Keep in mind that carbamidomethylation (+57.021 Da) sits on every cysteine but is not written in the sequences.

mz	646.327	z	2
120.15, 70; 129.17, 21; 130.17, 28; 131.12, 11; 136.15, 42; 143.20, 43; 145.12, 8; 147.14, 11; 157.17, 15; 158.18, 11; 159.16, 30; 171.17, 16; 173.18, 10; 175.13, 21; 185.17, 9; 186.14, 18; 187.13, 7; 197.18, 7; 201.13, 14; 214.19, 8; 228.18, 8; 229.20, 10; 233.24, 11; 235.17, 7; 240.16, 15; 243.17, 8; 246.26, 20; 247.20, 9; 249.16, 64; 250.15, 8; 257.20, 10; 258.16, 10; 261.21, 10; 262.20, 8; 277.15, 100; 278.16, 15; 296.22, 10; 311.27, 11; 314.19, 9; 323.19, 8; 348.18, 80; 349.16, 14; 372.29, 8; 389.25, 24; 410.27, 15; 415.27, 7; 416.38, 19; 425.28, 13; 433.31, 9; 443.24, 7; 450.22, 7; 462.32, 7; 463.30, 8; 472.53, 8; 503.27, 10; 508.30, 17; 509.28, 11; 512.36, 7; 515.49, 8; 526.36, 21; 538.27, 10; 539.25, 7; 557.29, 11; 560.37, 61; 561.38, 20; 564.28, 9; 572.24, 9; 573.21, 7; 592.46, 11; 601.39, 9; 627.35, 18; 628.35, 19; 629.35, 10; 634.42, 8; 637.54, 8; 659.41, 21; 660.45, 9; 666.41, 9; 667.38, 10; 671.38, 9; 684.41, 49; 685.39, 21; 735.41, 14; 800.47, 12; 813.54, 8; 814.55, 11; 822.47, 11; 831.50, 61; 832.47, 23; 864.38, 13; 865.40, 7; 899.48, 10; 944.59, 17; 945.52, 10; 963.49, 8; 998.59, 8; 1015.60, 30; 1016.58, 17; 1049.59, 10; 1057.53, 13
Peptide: FEALFGTHNQK (prob. 99%)
Elemental formula: C59H86N16O17 | Calculated monoisotopic mass: 1290.6357 Da | Backbone bonds with an ion: 8 of 10 | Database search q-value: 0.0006 | Measured neutral mass: 1290.639 Da | Residues whose order the peaks leave open: F1-E2, N9-Q10
Labelled peaks: 147.14 y1, 389.25 y3, 526.36 y4, 627.35 y5, 314.19 y5++, 684.41 y6, 831.50 y7, 416.38 y7++, 944.59 y8, 1015.60 y9, 277.15 b2, 348.18 b3, 129.17 y1-H2O, 130.17 y1-NH3, 257.20 y2-H2O, 258.16 y2-NH3, 666.41 y6-H2O, 667.38 y6-NH3, 998.59 y9-NH3, 443.24 b4-H2O, 249.16 a2, 433.31 a4, 508.30 y4-H2O or y9++, 637.54 p-H2O++, 685.39 y6 isotope, 832.47 y7 isotope, 945.52 y8 isotope, 1016.58 y9 isotope

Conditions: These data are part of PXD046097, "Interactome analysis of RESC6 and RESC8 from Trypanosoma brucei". The analysed material came from Trypanosoma brucei. Conditions of this sample: strain: procyclic form 29-13; material: mitochondrial extract; extract: streptavidin pulldown of biotinylated proteins; genotype: RESC8-TurboID, RESC14 RNAi. Protease: trypsin. Instrument: Orbitrap Fusion Lumos; fragmentation: HCD. Fragment m/z values are accurate only to about 0.5.